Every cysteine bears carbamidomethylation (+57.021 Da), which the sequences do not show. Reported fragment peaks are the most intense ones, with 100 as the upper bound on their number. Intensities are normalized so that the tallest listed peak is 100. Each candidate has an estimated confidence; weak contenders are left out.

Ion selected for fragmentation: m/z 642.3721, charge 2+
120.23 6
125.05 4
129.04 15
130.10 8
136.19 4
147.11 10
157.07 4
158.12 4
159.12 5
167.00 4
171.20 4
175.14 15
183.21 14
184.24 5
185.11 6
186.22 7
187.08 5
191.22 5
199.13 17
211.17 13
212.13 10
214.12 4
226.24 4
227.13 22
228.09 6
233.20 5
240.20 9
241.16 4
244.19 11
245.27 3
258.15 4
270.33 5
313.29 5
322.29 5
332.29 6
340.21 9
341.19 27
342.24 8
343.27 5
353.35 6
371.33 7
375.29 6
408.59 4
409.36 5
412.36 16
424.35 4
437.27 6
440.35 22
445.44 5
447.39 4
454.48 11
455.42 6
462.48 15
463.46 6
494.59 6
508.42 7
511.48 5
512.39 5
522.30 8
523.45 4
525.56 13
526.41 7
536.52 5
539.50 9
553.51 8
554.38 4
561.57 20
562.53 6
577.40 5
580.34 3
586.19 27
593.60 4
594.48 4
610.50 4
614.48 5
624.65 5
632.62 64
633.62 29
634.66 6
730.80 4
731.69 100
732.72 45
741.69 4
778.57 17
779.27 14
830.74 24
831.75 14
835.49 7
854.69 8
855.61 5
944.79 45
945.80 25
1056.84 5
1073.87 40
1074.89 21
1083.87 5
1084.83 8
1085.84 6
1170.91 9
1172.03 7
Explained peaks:
ion	m/z
y4	462.48
y5	561.57
y6	632.62
y7	731.69
y8	830.74
y9	944.79
y10	1073.87
y11	1170.91
y11++	586.19
b4	454.48
b5	553.51
y4-NH3	445.44
y6-H2O	614.48
y10-NH3	1056.84
b5-NH3	536.52
a2	183.21
a5	525.56
y4 isotope	463.46
b5 isotope	554.38
y5 isotope	562.53
y7 isotope	732.72
y8 isotope	831.75
y9 isotope	945.80
y10 isotope	1074.89
y11 isotope	1172.03
First choice: LPENVVAVSSLR
Posterior probability: 0.99
Modifications: none
Elemental formula: C56H98N16O18
Intensity explained: 48%
Backbone bonds with an ion: 8 of 11
Measured neutral mass: 1282.730 Da
Residues whose order the peaks leave open: S9-R12

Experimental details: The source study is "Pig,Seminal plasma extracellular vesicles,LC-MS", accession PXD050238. The specimen is from Sus scrofa domesticus. Sample conditions: strain: Yorkshire; material: seminal plasma extracellular vesicles; extract: ultracentrifugation-isolated vesicles, urea lysis, FASP trypsin digest. Digest: trypsin. MS instrument: Orbitrap Fusion | fragmentation: HCD. Fragment masses are of low resolution, good to about 0.5 m/z.